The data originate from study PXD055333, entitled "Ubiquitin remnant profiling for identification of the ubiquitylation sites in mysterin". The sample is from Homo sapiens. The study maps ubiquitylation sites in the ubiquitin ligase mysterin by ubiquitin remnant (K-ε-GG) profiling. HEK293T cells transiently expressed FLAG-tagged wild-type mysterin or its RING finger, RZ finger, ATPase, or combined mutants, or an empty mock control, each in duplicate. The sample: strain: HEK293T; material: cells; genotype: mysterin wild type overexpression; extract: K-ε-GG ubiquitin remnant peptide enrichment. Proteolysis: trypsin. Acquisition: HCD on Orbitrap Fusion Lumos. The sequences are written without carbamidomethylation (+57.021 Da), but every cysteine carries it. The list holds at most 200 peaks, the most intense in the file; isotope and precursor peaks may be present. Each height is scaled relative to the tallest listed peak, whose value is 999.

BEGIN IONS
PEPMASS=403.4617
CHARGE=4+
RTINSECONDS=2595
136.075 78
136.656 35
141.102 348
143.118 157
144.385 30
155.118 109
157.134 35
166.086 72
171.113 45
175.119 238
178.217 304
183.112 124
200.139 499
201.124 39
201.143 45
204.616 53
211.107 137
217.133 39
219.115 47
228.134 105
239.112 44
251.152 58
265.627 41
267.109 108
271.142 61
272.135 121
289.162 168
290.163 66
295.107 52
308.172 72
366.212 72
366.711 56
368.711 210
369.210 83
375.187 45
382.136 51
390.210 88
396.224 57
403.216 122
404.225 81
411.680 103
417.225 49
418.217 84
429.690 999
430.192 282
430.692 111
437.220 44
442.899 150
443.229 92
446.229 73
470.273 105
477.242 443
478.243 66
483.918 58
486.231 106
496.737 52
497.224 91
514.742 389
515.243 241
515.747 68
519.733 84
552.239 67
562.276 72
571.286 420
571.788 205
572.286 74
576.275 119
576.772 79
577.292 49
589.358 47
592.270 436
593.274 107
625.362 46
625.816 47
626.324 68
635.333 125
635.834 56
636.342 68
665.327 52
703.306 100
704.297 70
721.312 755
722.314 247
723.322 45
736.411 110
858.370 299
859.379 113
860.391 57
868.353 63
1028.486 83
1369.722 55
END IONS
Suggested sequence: NLK(+114.04)LGIHEDSTNR [firm, 99%]
Mods: a diglycine remnant of ubiquitin on K3; Monoisotopic mass: 1609.8172 Da; Precursor error: +0.3 ppm; Matched intensity: 65%; Backbone bonds with an ion: 11 of 12; Protein: Heat shock protein HSP 90-beta (HSP90AB1, P08238); Protein positions: 436-448; Protein's organism: Homo sapiens
Assigned peaks:
  143.118 internal LG-CO
  171.113 internal LG
  175.119 y1
  200.139 a2
  201.143 a2 iso1
  211.107 b2-NH3
  228.134 b2
  239.112 internal HE-CO
  251.152 internal IH
  267.109 internal HE
  272.135 y2-NH3
  289.162 y2
  290.163 y2 iso1
  308.172 internal GIH
  382.136 internal HED
  390.210 y3
  429.690 y7^2
  430.192 y7^2 iso1
  430.692 y7^2 iso2
  470.273 b3
  477.242 y4
  478.243 y4 iso1
  486.231 y8^2
  514.742 y9^2
  515.243 y9^2 iso1
  515.747 y9^2 iso2
  562.276 y10-H2O^2
  571.286 y10^2
  571.788 y10^2 iso1
  572.286 y10^2 iso2
  592.270 y5
  593.274 y5 iso1
  703.306 y6-H2O
  721.312 y6
  722.314 y6 iso1
  723.322 y6 iso2
  858.370 y7
  859.379 y7 iso1
  1028.486 y9